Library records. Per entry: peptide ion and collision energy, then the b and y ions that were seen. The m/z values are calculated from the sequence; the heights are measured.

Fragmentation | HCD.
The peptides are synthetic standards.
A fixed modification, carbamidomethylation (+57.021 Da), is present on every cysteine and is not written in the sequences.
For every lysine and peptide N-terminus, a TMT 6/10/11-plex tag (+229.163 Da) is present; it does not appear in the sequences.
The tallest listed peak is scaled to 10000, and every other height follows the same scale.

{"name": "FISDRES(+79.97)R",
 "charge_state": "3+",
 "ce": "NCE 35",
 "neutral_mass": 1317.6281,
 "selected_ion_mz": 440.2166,
 "Mz": [175.119, 377.239, 424.745, 489.266, 490.323, 577.355, 692.382],
 "abundance": [3799, 10000, 2300, 1000, 6299, 1801, 5298],
 "ann": ["y1+", "b1+", "b5++", "b6++", "b2+", "b3+", "b4+"]}

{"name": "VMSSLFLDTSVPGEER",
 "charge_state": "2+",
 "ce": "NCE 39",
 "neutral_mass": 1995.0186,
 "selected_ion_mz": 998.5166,
 "Mz": [175.119, 304.162, 329.239, 433.204, 460.279, 490.226, 547.311, 587.278, 634.343, 686.347, 747.427, 773.379, 874.427, 894.496, 989.453, 1007.580, 1102.537, 1122.607, 1223.654, 1249.606, 1310.686, 1362.690, 1409.755, 1449.722, 1536.754, 1667.795, 1821.914],
 "abundance": [5498, 6001, 10000, 200, 4399, 400, 3000, 6001, 4199, 800, 3899, 900, 8101, 2900, 1200, 900, 800, 2100, 400, 1100, 400, 400, 200, 400, 500, 500, 100],
 "ann": ["y1+", "y2+", "b1+", "y3+", "b2+", "y4+", "b3+", "y5+", "b4+", "y6+", "b5+", "y7+", "y8+", "b6+", "y9+", "b7+", "y10+", "b8+", "b9+", "y11+", "b10+", "y12+", "b11+", "y13+", "y14+", "y15+", "b15+"]}

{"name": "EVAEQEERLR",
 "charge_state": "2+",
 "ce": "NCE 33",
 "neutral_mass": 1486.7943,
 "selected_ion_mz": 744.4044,
 "Mz": [175.119, 288.203, 359.213, 444.304, 458.281, 529.318, 565.302, 573.347, 600.807, 657.349, 658.361, 786.419, 830.448, 915.462, 959.490, 1030.528, 1044.505, 1129.596, 1200.606, 1313.690],
 "abundance": [7803, 4390, 10000, 5610, 4878, 5610, 5122, 5122, 5854, 2195, 7075, 1708, 5122, 8779, 2195, 1951, 6099, 2195, 1464, 5854],
 "ann": ["y1+", "y2+", "b1+", "y3+", "b2+", "b3+", "y9++", "y4+", "b8++", "b9++", "b4+", "b5+", "y6+", "b6+", "y7+", "y8+", "b7+", "y9+", "b8+", "b9+"]}